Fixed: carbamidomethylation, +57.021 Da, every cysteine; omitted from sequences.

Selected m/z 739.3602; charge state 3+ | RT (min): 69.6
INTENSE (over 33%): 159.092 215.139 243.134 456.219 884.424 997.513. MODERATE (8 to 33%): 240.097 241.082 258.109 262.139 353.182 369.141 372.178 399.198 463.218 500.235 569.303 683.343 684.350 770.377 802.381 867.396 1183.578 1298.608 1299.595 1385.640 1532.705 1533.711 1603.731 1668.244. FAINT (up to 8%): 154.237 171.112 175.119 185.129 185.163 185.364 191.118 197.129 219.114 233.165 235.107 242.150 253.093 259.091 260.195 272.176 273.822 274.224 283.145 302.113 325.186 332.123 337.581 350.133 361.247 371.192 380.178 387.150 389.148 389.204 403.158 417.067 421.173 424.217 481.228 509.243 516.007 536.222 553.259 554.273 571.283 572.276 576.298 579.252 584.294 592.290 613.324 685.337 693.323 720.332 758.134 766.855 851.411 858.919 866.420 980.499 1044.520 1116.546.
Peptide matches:
1. LEEQLAFSDWINSNLGHDK [0.99]
Elemental formula: C98H146N26O33
Theoretical neutral mass: 2215.0546 Da
Precursor mass error: +1.9 ppm
Cleavages seen: 16 of 18
Residues the ladder does not order: L1-E2, D18-K19
Fragment matches:
- 159.09: immonium W
- 171.11: LG internal
- 185.13: LA internal
- 191.12: AF-CO internal
- 215.14: a2
- 219.11: AF internal
- 235.11: FS internal
- 240.10: EQ-H2O internal
- 241.08: EE-H2O internal
- 242.15: QL internal
- 243.13: b2
- 253.09: HD internal
- 258.11: EQ internal
- 259.09: EE internal
- 262.14: y2
- 302.11: DW internal
- 332.12: FSD-H2O internal
- 350.13: FSD internal
- 353.18: EQL-H2O internal
- 369.14: EEQ-H2O internal
- 371.19: EQL internal
- 372.18: b3
- 387.15: EEQ internal
- 389.15: SDW internal
- 399.20: y3
- 421.17: AFSD internal
- 456.22: y4
- 500.24: b4
- 569.30: y5
- 592.29: y10++
- 613.32: b5
- 683.34: y6
- 684.35: b6
- 693.32: y12++
- 766.86: y13++
- 770.38: y7
- 802.38: y14++
- 858.92: y15++
- 866.42: y8-H2O
- 867.40: y8-NH3
- 884.42: y8
- 997.51: y9
- 1183.58: y10
- 1298.61: y11
- 1385.64: y12
- 1532.71: y13
- 1533.71: b13
- 1603.73: y14

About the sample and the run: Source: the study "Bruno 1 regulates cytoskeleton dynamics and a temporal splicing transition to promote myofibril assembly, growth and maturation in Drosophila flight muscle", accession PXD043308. The sample was obtained from Drosophila melanogaster. Conditions of this sample: material: flight muscle. Digestion enzyme: trypsin. Spectra were recorded on Q Exactive HF using HCD fragmentation.